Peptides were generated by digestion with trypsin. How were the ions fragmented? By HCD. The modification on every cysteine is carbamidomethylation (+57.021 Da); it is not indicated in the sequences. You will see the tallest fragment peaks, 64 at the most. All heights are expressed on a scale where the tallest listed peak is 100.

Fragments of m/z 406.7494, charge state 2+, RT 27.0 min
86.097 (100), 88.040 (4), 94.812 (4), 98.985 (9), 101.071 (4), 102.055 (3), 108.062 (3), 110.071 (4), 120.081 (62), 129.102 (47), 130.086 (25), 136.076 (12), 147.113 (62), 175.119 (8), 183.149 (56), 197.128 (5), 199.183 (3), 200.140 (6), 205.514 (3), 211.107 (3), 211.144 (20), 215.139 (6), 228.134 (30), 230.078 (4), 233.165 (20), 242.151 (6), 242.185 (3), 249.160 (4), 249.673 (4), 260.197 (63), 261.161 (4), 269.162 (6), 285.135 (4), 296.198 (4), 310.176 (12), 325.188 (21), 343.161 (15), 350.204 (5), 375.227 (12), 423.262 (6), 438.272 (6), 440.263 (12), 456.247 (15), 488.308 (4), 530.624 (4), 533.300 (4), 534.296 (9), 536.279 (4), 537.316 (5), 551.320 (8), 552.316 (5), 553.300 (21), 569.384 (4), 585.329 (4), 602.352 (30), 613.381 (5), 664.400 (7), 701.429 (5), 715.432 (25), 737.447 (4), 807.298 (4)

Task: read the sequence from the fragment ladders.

Precursor neutral mass is 811.484 Da (m/z 406.7494, charge state 2+).

y ladder (C-terminus first), start = water + proton (19.018):
y1 147.113: +128.095 = K
y2 260.197: +113.084 = L/I
y3 375.227: +115.030 = D
y4 488.308: +113.081 = L/I
y5 602.352: +114.044 = N
y6 715.432: +113.080 = L/I
Subtracting the last y ion from MH+: 97.06 = P

b series (read from the N-terminus; start 1.007, a proton):
b2 211.144: +210.137 = perhaps L/I + P (order unknown)
b3 325.188: +114.044 = N
b4 438.272: +113.084 = L/I
b5 553.300: +115.028 = D
Remaining mass between the last b ion and MH+ - H2O: 241.18 = perhaps K + L/I (order unknown)

The matched peptide reads PLNLDIK and has a calculated mass of 811.480 Da. Note that the steps do not separate L from I.

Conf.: 98%
Fragment annotation: immonium L/I 86.097, immonium D 88.040, y_1-H2O 129.102, y_1-NH3 130.086, y_1 147.113, a_2 183.149, int(LN-CO) 200.140, b_2 211.144, int(LN) 228.134, y_2-H2O 242.185, y_2 260.197, b_3 325.188, int(NLD) 343.161, y_3 375.227, b_4 438.272, int(LNLD) 456.247, y_4 488.308, b_5 553.300, y_5-NH3 585.329, y_5 602.352, y_6 715.432